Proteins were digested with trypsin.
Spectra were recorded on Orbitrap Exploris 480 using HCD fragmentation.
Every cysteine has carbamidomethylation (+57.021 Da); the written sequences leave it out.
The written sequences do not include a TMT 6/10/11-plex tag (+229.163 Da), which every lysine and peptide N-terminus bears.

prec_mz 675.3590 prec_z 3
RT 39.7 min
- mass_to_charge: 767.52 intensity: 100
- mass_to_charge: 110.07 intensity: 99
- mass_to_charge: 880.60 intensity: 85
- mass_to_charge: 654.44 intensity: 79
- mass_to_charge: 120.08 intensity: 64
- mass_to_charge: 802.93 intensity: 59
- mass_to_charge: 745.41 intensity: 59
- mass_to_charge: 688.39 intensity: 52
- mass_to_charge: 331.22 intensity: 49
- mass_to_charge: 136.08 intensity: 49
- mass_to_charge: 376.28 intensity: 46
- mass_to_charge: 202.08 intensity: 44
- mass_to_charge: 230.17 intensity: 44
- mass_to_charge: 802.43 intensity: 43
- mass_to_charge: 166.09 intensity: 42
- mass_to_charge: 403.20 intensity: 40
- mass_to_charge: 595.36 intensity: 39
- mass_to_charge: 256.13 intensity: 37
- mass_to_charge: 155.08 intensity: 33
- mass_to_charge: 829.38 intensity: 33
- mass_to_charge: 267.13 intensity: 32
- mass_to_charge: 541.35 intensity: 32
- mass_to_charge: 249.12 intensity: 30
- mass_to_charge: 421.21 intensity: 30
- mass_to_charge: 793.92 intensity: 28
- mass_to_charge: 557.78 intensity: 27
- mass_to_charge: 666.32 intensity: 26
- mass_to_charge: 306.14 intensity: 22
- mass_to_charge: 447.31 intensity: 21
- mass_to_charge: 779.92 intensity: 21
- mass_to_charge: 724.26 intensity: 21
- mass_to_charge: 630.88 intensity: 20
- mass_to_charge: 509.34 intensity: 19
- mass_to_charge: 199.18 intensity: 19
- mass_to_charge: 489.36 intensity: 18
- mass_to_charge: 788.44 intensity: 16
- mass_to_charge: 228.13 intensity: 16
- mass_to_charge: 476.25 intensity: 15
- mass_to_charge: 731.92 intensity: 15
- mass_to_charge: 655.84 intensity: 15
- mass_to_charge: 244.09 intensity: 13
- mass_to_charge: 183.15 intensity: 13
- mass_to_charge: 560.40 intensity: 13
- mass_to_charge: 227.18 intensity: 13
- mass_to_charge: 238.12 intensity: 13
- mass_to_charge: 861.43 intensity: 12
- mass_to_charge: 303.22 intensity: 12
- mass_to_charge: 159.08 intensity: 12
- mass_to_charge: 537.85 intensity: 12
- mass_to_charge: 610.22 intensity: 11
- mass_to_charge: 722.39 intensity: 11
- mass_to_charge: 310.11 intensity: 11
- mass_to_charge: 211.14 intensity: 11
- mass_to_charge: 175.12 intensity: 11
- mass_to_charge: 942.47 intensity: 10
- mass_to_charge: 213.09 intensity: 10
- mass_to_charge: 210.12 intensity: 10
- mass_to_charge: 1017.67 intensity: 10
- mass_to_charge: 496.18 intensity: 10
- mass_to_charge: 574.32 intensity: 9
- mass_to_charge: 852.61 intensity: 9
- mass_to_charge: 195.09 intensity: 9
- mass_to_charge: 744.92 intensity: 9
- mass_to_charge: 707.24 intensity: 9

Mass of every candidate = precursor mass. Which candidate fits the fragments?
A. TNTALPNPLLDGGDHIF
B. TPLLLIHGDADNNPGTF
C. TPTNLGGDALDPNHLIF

The answer is B. b and y ions matched to peaks: 2 for A, 16 for B and 2 for C.

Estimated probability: 0.99
Ion assignments:
imm(H): 110.07
imm(F): 120.08
internal-PG: 155.08
internal-GT: 159.08
y1: 166.09
internal-PL-CO: 183.15
internal-HG: 195.09
internal-LL-CO: 199.18
internal-PL: 211.14
internal-LL: 227.18
cleaved tag: 230.17
internal-PGT-H2O: 238.12
internal-GDA: 244.09
y2-H2O: 249.12
internal-PGT: 256.13
y2: 267.13
a1: 303.22
y3-H2O: 306.14
internal-HGD: 310.11
b1: 331.22
y4-H2O: 403.20
y4: 421.21
b7 2+: 509.34
b8 2+: 537.85
b3: 541.35
b9 2+: 595.36
b10 2+: 630.88
b4: 654.44
b11 2+: 688.39
b12 2+: 745.41
b5: 767.52
b13-NH3 2+: 793.92
b13 2+: 802.43
b13 2+ 13C: 802.93
a6: 852.61
b6: 880.60
b7: 1017.67